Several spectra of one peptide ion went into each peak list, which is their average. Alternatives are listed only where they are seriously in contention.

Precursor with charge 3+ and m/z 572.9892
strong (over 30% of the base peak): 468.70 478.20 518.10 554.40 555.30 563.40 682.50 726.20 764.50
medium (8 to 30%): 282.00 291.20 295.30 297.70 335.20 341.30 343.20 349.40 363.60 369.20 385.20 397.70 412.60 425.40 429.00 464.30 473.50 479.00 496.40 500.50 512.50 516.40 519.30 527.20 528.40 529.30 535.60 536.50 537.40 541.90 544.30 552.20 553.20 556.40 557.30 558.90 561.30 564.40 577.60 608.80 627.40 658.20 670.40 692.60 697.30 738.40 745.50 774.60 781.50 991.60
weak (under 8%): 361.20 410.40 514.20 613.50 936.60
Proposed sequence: DILNLLVPLYVDSSR
Estimated probability: 90%
Calculated monoisotopic mass: 1715.9458 Da
Backbone bonds with an ion: 6 of 14
From protein: Probable Rho-GTPase-activating protein 6 (rga6, O43027)
Location: 415-429
Peak identities: 349.40: y3, 464.30: y4, 468.70: y8++, 496.40: b9++, 518.10: y9++, 563.40: y5, 564.40: y5 iso1, 627.40: b11++, 682.50: b6, 726.20: y6, 781.50: b7, 936.60: y8, 991.60: b9

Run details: This sample is of Schizosaccharomyces pombe origin. The peptide ions were fragmented by CID. Fragment m/z values are accurate only to about 0.5.